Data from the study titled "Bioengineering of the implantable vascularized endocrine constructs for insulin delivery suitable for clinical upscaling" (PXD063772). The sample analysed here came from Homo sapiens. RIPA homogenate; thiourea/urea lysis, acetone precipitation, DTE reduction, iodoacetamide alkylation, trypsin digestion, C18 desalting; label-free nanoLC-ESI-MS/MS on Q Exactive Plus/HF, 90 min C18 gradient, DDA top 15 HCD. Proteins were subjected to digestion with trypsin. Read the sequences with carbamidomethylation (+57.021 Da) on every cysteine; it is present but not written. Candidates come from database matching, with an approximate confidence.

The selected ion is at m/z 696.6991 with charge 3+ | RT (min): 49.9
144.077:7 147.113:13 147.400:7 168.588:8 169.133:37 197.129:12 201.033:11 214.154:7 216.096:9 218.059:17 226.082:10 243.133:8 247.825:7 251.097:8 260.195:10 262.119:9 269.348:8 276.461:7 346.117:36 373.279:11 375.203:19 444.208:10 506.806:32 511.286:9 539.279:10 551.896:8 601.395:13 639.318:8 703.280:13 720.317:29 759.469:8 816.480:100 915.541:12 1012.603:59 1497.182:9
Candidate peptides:
* GCQLNFIENPVSQVEILK (0.99)
PTMs: only the fixed ones
Chemical formula: C92H150N24O29S
Precursor mass error: +1.6 ppm
Intensity explained: 79%
Backbone bonds with an ion: 10 of 17
Source protein: Integrin beta-6 (ITGB6, P18564)
Species: Homo sapiens
Precursor neutral mass: 2087.075 Da
Residues the ladder does not order: G1-C2, L4-F6, I7-N9, S12-Q13, V14-E15
Peak assignments: 147.113 (y1), 260.195 (y2), 373.279 (y3), 601.395 (y5), 816.480 (y7), 915.541 (y8), 1012.603 (y9), 506.806 (y9²⁺), 218.059 (b2), 346.117 (b3), 720.317 (b6), 703.280 (b6-NH3), 169.133 (int. PV-CO), 197.129 (int. PV), 216.096 (int. SQ), 243.133 (int. IE), 262.119 (int. NF), 375.203 (int. LNF), 444.208 (int. SQVE), 511.286 (int. PVSQV)